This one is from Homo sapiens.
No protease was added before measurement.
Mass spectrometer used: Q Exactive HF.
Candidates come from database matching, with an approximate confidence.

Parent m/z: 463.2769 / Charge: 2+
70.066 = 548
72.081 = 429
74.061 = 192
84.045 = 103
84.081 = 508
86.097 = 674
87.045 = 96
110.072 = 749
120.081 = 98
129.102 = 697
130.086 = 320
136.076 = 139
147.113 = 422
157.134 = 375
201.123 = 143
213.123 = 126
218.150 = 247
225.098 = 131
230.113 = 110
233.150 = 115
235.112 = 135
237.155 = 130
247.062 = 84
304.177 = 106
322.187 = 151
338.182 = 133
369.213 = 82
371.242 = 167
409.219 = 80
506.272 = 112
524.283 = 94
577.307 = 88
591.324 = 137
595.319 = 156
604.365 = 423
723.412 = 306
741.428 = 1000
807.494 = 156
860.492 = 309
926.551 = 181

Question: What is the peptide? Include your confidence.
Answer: {"ALHSISVAK": "99%"}

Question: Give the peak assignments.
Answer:
ion	m/z
immonium V	72.081
immonium K-NH3	84.081
immonium L/I	86.097
immonium H	110.072
y1-H2O	129.102
y1-NH3	130.086
y1	147.113
a2	157.134
y2-NH3	201.123
y2	218.150
internal HS	225.098
b3-H2O	304.177
b3	322.187
internal LHS	338.182
b4	409.219
b6-H2O	591.324
y6	604.365
y7-H2O	723.412
y7	741.428